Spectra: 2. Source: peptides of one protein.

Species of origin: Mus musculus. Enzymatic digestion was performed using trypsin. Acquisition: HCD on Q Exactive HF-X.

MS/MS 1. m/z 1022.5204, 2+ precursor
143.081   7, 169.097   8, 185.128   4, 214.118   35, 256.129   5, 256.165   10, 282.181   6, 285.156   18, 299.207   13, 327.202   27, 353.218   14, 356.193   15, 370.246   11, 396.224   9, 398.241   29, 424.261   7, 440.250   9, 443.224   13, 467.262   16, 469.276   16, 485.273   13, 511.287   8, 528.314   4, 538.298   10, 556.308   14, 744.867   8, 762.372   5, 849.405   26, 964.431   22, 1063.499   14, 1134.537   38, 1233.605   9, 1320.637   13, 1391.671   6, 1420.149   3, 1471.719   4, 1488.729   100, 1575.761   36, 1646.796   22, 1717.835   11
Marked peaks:
1488.73  y15
1134.54  y11
1575.76  y16
214.12  b3
398.24  b5
327.20  b4
849.41  y8
964.43  y9
1646.80  y17
469.28  b6
1063.50  y10
556.31  b7
299.21  a4
1320.64  y13
370.25  a5
1717.84  y18
256.17  int. AAL
538.30  b7-H2O
1233.61  y12
744.87  y15++
169.10  int. PA
143.08  b2
1391.67  y14
256.13  int. ASP
762.37  y7
185.13  int. AL
528.31  a7
Peptide: AAALAASPASVAVDSGSELNSR - 99%

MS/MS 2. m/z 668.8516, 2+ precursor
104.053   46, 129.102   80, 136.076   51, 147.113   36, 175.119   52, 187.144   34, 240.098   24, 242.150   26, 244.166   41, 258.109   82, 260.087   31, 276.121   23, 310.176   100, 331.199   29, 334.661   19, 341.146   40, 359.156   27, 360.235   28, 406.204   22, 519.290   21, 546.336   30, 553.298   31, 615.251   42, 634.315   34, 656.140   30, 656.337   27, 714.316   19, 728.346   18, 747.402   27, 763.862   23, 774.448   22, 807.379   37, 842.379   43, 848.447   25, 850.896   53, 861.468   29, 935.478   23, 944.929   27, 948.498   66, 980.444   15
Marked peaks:
258.11  b3-H2O
129.10  y1-H2O
948.50  y10
244.17  y2
147.11  y1
861.47  y9
331.20  y3
276.12  b3
774.45  y8
Peptide: SSTLSSGSVSLSPK - 99%

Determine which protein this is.
T-box transcription factor TBX3 (Tbx3, P70324).

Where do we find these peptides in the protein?
AAALAASPASVAVDSGSELNSR (672-693), SSTLSSGSVSLSPK (694-707).

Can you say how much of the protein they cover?
The peptides cover 36 of the 741 residues, i.e. 5%.